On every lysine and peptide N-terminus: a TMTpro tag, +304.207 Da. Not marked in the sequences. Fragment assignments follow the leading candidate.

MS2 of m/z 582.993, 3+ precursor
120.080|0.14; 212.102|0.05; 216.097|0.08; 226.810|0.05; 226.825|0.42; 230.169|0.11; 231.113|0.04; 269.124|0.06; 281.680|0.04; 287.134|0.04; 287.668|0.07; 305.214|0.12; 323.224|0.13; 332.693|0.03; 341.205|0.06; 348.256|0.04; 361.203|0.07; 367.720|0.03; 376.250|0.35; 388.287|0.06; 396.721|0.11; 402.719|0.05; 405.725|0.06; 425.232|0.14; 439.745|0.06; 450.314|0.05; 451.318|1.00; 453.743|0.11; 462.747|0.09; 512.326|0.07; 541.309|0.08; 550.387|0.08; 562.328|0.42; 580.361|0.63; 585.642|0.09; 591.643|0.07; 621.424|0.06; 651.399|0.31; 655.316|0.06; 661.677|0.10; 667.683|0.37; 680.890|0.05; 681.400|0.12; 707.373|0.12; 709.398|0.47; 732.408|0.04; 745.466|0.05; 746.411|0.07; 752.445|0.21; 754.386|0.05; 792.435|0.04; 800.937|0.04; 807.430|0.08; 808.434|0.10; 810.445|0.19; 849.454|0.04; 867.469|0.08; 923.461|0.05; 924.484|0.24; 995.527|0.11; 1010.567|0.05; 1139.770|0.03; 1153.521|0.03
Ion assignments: y1 = 451.318; y2 = 580.361; y3 = 651.399; y4 = 752.445; b1 = 376.250; b2 = 562.328; b3 = 709.398; b4 = 810.445; b5 = 867.469; b6 = 924.484; b7 = 995.527; y2-H2O++ = 281.680; y4-H2O++ = 367.720; b4-H2O = 792.435; b5-H2O = 849.454; a1 = 348.256; a3 = 681.400; TGG internal = 216.097; TGGA internal = 287.134; imm. F = 120.080; intact tag = 305.214
Peptide call: AWFTGGATAEK [near certain]
Bonds covered: 10 of 10 | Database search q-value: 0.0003 | Measured neutral mass: 1745.957 Da | Order taken from the database: none

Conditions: Cleaved with trypsin. Acquisition instrument: Orbitrap Fusion Lumos.